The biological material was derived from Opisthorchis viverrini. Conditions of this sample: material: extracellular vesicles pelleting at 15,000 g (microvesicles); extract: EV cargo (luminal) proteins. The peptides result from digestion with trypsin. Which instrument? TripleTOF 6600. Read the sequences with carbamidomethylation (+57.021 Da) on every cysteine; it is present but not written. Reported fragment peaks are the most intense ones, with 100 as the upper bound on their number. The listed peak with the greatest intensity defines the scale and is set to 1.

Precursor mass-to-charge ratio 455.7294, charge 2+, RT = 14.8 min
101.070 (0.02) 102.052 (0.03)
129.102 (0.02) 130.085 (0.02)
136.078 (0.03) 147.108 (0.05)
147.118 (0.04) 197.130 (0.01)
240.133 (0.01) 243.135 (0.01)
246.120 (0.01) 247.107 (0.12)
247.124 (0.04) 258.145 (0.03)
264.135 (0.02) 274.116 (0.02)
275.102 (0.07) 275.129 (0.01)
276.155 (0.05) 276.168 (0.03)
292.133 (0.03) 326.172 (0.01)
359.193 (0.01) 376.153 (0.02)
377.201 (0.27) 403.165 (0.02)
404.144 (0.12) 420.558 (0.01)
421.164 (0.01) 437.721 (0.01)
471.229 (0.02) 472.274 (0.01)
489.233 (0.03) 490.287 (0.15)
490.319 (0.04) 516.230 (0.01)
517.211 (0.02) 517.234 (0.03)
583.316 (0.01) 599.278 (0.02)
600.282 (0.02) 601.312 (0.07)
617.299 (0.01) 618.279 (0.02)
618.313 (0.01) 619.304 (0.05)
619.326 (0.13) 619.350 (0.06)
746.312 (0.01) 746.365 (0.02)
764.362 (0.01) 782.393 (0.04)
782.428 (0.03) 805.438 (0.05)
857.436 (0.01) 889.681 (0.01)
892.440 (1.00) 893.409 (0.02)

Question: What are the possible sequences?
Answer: QYEITEK [99%]

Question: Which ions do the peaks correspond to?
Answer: a_1 at 101.070; y_1-H2O at 129.102; y_1-NH3 at 130.085; imm Y at 136.078; y_2-H2O at 258.145; a_2 at 264.135; b_2-H2O at 274.116; b_2-NH3 at 275.102; y_2 at 276.155; b_2 at 292.133; y_3-H2O at 359.193; y_3 at 377.201; b_3-H2O at 403.165; b_3-NH3 at 404.144; b_3 at 421.164; y_4-H2O at 472.274; y_4 at 490.287; b_4-NH3 at 517.234; y_5-H2O at 601.312; b_5-H2O at 617.299; b_5-NH3 at 618.279; y_5 at 619.326; y_6 at 782.393

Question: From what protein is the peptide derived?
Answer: EF hand (X801_02608, A0A1S8X442), residues 106 to 112.

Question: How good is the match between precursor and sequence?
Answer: m/z calculated: 455.7295. Resulting error: -0.1 ppm.

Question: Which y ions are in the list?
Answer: y2, y3, y4, y5 and y6.